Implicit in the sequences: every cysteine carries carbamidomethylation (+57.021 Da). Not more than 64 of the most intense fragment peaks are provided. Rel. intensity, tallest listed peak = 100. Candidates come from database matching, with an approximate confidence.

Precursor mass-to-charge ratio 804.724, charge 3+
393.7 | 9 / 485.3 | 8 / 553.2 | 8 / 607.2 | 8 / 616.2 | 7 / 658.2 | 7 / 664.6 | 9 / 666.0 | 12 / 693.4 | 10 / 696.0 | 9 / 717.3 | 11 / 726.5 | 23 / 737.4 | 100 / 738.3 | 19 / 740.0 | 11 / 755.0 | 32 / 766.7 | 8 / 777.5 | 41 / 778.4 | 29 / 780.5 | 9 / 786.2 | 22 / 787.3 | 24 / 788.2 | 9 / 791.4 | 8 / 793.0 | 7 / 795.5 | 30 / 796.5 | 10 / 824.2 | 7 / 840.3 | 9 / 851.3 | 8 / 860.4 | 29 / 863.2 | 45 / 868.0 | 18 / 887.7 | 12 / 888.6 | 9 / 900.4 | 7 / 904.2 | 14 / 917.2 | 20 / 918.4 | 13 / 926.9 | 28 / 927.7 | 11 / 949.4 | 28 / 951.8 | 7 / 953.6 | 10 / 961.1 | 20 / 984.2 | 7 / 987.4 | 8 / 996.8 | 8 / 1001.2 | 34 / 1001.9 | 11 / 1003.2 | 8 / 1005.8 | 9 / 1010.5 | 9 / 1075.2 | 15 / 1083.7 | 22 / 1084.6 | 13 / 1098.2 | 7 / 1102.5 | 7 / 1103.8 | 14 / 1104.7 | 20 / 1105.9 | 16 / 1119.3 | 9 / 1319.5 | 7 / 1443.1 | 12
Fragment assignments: y7 (693.4), y8 (840.3), y9²⁺ (485.3), y11²⁺ (607.2), y12²⁺ (658.2), y13²⁺ (726.5), y14²⁺ (755.0), y16²⁺ (868.0), y17²⁺ (949.4), y18²⁺ (1005.8), y20²⁺ (1105.9), y20³⁺ (737.4), b7 (791.4), b8 (904.2), b10 (1098.2), b12²⁺ (664.6), b15²⁺ (860.4), b17²⁺ (917.2), b19²⁺ (1010.5), b20²⁺ (1083.7), b21²⁺ (1119.3), b15-H2O²⁺ (851.3), b18-H2O²⁺ (951.8), b19-H2O²⁺ (1001.2), b18²⁺ or b9 (961.1)
Peptide call: SNSLLYLIGHTEDEM[Oxidation]GGSVFAR, probability 0.99
Molecular formula: C104H162N28O36S | Intensity explained: 46% | Bond coverage: 17 of 21 | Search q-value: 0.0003 | Taxon: Akkermansia muciniphila | Measured neutral mass: 2411.150 Da

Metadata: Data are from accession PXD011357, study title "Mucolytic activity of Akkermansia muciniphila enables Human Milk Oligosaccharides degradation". Organism(s): Akkermansia muciniphila ATCC BAA-835. Recorded for this sample: strain: Muc T (ATCC BAA-835); material: cells; genotype: wild type; medium: basal medium with 0.5% purified mucin; time: 15 h. The digestion used trypsin. The instrument was LTQ Orbitrap, and the fragmentation method was CID. MS2 resolution: low (0.5 m/z tolerance).